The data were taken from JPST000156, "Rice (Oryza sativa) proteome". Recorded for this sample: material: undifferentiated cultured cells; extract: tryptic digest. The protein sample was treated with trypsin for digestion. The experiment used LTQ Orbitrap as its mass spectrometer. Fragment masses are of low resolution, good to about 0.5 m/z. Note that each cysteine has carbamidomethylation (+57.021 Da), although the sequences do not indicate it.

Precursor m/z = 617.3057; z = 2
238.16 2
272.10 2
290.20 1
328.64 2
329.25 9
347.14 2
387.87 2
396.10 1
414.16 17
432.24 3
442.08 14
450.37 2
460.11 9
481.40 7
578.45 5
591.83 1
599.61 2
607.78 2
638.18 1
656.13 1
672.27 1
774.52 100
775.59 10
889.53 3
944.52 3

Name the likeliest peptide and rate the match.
{"ECGIPVQFQR": "99%"}

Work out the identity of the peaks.
- b2-H2O+, 272.10
- b3-H2O+, 329.25
- y6++, 387.87
- b4-H2O+, 442.08
- y3+, 450.37
- b4+, 460.11
- y4+, 578.45
- y6+, 774.52
- y6+ isotope, 775.59
- y8+, 944.52

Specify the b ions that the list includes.
b4.

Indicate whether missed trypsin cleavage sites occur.
No missed sites.

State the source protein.
ubiquitinyl hydrolase 1 (LOC_Os12g30540, Q2QQM3), residues 624 to 633 (not unique: other genes encoding it, 1).